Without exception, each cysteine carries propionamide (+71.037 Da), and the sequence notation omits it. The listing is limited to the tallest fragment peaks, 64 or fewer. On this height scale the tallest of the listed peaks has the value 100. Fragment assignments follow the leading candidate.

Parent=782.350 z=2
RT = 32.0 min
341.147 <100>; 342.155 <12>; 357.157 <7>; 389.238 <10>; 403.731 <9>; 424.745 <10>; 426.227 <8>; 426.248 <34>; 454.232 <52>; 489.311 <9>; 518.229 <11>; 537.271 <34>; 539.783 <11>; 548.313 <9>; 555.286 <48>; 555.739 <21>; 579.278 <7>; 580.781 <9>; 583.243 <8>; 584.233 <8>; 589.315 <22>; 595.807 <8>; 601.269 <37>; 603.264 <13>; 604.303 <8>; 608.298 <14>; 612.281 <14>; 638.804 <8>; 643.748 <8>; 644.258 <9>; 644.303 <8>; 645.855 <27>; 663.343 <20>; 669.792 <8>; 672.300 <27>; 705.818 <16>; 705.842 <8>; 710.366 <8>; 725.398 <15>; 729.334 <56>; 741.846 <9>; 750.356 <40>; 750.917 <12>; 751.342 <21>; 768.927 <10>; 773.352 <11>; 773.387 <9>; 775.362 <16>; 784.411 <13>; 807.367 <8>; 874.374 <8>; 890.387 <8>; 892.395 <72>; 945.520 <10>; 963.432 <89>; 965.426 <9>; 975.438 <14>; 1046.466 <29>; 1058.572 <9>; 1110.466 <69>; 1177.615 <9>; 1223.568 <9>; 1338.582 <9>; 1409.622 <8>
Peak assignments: no ion series assigned
Peptide call: unknown

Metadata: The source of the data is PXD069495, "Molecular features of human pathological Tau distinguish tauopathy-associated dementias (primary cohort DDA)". Organism(s): Homo sapiens. Sample conditions: material: cerebral cortex; clinical group: chronic traumatic encephalopathy; extract: sarkosyl-insoluble fraction. Digestion protease: trypsin. Source instrument: timsTOF Pro.